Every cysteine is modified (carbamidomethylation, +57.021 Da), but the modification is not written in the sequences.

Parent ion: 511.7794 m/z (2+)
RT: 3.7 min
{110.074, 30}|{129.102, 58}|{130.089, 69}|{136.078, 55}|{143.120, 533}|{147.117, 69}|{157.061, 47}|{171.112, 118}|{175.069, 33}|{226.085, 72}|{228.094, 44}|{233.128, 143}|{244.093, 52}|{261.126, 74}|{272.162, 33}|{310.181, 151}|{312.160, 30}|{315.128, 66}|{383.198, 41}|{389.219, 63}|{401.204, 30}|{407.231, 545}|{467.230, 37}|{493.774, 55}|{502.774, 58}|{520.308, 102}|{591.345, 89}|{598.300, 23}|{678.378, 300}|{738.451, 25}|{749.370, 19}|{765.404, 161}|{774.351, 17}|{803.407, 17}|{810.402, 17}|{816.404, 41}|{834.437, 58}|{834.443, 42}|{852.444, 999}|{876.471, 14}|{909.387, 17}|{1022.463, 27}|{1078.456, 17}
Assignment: GISSSAIPYK
Reliability: 50%
Not ruled out: GISSSALPYK (prob. 50%)
Measured neutral mass: 1021.544 Da
Annotation (top candidate): 852.444 is y8; 407.231 is y3; 143.120 is a2; 678.378 is y6; 765.404 is y7; 310.181 is y2; 171.112 is b2; 520.308 is y4; 591.345 is y5; 389.219 is y3-H2O; 129.102 is y1-H2O; 502.774 is p-H2O++; 834.437 is y8-H2O; 136.078 is Y immonium; 157.061 is internal SS-H2O; 175.069 is internal SS

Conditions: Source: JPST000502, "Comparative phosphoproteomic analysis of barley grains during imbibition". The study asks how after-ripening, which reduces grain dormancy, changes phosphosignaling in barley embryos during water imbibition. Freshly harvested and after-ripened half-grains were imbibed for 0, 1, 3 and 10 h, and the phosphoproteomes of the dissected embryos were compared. Embryos from imbibed half-grains were extracted in 8 M urea, digested with Lys-C and trypsin, and SDB-XC desalted. Phosphopeptides were enriched by HAMMOC titania tips and analysed by LC-MS/MS on a TripleTOF 5600. Recorded for this sample: organism: Hordeum vulgare; strain: Golden Promise; material: embryo; extract: phosphopeptide enrichment (HAMMOC, titania). Protease: trypsin. For these measurements the instrument was TripleTOF 5600.